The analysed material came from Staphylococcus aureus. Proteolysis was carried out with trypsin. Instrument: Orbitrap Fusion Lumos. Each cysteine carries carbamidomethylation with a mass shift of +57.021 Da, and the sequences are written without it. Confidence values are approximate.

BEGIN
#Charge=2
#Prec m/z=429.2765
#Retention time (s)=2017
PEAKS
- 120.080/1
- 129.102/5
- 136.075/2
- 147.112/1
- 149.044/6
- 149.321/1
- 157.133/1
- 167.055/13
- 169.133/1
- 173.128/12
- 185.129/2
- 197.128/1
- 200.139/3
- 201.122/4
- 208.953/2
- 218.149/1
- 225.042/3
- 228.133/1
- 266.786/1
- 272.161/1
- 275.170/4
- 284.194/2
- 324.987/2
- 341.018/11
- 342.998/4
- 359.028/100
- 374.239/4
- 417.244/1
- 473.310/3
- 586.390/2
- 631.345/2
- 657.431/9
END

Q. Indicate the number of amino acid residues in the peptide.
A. A total of 9 residues.

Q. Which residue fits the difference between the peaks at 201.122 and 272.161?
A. The separation is 71.039, consistent with alanine (A) at residue mass 71.037.

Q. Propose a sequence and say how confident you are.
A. {"SLAIVVGAK": "99%"}

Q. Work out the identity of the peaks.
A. y1-H2O 129.102, y1 147.112, a2 173.128, y2-H2O 200.139, b2 201.122, y2 218.149, internal VGA 228.133, b3 272.161, y3 275.170, internal AIV 284.194, y4 374.239, y5 473.310, y6 586.390, y7 657.431

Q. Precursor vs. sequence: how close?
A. Compared with the calculated m/z (429.2764), the error amounts to +0.3 ppm.